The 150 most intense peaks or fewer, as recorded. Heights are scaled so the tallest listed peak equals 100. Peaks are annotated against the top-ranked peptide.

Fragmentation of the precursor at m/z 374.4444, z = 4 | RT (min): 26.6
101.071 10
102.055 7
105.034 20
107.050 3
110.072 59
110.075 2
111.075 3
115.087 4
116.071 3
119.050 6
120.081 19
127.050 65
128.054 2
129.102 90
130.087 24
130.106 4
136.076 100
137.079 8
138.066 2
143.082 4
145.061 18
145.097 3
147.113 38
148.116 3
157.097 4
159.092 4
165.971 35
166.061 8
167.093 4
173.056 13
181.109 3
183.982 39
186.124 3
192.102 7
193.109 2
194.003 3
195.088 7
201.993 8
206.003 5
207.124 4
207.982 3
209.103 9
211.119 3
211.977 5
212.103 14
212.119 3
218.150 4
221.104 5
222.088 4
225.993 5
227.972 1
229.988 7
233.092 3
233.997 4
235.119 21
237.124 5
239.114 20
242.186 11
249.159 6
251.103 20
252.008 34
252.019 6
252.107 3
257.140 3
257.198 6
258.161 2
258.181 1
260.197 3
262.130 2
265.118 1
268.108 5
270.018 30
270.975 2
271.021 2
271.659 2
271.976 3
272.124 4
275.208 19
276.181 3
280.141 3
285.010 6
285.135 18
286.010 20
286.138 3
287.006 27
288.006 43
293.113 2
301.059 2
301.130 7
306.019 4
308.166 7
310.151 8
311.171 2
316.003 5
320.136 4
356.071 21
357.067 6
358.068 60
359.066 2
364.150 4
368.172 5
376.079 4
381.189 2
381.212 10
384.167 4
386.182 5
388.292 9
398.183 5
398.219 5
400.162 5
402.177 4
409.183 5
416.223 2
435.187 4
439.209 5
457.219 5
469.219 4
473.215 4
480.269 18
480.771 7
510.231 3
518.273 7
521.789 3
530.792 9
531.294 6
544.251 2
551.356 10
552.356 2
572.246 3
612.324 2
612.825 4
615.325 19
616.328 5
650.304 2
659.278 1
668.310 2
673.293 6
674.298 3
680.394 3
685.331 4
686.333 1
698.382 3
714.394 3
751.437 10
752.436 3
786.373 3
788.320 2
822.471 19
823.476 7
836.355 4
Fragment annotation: 136.076 (imm. Y), 129.102 (a2), 110.072 (imm. H), 147.113 (y1), 130.087 (y1-NH3), 275.208 (y2), 822.471 (y7), 480.269 (y8²⁺), 751.437 (y6), 551.356 (y4), 388.292 (y3), 530.792 (y9²⁺), 137.079 (imm. Y+i), 310.151 (int(THA)), 823.476 (y7+i), 102.055 (imm. E), 480.771 (y8²⁺+i), 673.293 (b6), 257.198 (y2-H2O), 531.294 (y9²⁺+i), 409.183 (int(HAAE)), 272.124 (b3), 157.097 (b2), 473.215 (int(YTHA)), 130.106 (a2+i), 364.150 (int(AEY)), 384.167 (int(YTH-H2O)), 435.187 (b4), 402.177 (int(YTH)), 680.394 (y5), 752.436 (y6+i), 276.181 (y4²⁺), 521.789 (y9-H2O²⁺), 148.116 (y1+i), 674.298 (b6+i), 111.075 (imm. H+i), 280.141 (int(HAA)), 381.189 (int(THAA)), 552.356 (y4+i), 612.324 (y10²⁺), 258.181 (y2-NH3)
ID: VGDYTHAAEYLKK
Confidence in the match: almost certain
Modifications: none | Formula: C68H103N17O21 | Theoretical neutral mass: 1493.7514 Da | Error: -2.0 ppm | Backbone bonds with an ion: 11 of 12 | Organism: Mus musculus | Observed mass: 1493.748 Da | Order not shown by the fragments: V1-G2

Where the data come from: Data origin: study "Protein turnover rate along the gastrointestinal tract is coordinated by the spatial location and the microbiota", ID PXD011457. Species: Mus musculus. Experimental condition: fraction: SAX fraction pH 3. Protease used: trypsin. The spectra were recorded with HCD fragmentation.